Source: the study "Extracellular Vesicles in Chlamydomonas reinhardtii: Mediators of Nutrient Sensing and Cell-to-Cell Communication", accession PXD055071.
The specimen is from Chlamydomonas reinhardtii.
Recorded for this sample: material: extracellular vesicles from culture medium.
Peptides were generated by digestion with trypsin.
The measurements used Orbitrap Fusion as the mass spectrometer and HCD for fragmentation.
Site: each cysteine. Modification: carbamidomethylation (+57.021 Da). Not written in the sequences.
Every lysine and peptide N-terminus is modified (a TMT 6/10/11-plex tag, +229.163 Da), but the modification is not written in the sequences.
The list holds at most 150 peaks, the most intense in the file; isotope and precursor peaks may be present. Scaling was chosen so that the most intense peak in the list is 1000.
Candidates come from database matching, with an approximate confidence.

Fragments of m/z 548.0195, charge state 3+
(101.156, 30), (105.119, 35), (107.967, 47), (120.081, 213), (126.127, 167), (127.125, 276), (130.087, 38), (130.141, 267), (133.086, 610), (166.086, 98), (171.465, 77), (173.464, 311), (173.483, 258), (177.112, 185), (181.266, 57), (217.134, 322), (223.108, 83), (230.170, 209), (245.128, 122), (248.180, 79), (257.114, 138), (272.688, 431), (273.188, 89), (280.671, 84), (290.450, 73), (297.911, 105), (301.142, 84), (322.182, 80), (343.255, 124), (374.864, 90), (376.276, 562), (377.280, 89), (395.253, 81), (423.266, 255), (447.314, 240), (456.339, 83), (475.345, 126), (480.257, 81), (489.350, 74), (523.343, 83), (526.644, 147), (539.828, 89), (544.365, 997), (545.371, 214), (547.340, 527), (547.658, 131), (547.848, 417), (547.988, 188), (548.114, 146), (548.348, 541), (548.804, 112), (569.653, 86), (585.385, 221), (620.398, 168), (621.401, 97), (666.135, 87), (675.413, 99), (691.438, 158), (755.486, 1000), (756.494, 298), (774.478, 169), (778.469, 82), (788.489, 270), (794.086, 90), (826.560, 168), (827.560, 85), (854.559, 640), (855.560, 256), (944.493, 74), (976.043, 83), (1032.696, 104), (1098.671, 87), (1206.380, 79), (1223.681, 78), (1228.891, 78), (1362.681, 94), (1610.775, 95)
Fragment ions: imm. F = 120.081 | reporter ion = 126.127 | reporter ion = 127.125 | reporter ion = 130.141 | int(PF-CO) = 217.134 | tag ion = 230.170 | int(PF) = 245.128 | y3^2 = 272.688 | y3^2 M+1 = 273.188 | b1 = 343.255 | y1 = 376.276 | y1 M+1 = 377.280 | y2 = 447.314 | b2 = 456.339 | y3 = 544.365 | y3 M+1 = 545.371 | b3 = 585.385 | y4 = 691.438 | b5 = 755.486 | b5 M+1 = 756.494 | y5 = 788.489 | a6 = 826.560 | a6 M+1 = 827.560 | b6 = 854.559 | b6 M+1 = 855.560 | b8 = 1098.671
Suggested sequence: LLELGVPFPAK - 99%
Mass error: +5.8 ppm | Share of listed intensity explained: 52% | Organism: Chlamydomonas reinhardtii | Measured neutral mass: 1641.037 Da | Stretches of unproven order: L4-G5